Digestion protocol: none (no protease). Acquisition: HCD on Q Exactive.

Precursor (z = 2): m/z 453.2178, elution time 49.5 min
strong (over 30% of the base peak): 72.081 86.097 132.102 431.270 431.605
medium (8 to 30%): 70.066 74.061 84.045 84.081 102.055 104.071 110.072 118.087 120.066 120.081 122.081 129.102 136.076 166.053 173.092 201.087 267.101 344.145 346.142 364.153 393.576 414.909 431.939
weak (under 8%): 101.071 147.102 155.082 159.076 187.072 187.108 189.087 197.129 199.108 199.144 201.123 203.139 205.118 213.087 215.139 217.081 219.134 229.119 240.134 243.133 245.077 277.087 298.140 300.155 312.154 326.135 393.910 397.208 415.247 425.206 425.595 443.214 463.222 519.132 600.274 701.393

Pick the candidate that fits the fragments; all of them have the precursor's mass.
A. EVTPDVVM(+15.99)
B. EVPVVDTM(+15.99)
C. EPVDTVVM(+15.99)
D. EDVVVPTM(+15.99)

D: EDVVVPTM(+15.99). The b and y ion matches total 2 for A, 3 for B, 1 for C and 7 for D.

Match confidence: firm
Fragment assignments: 70.07 is Imm-P, 72.08 is Imm-V, 74.06 is Imm-T, 84.05 is Imm-E-H2O, 102.06 is a1, 166.05 is y1, 217.08 is a2, 245.08 is b2, 267.10 is y2, 300.16 is y3-CH4SO, 326.14 is b3-H2O, 344.15 is b3, 346.14 is y3-H2O, 364.15 is y3, 425.21 is b4-H2O, 443.21 is b4, 463.22 is y4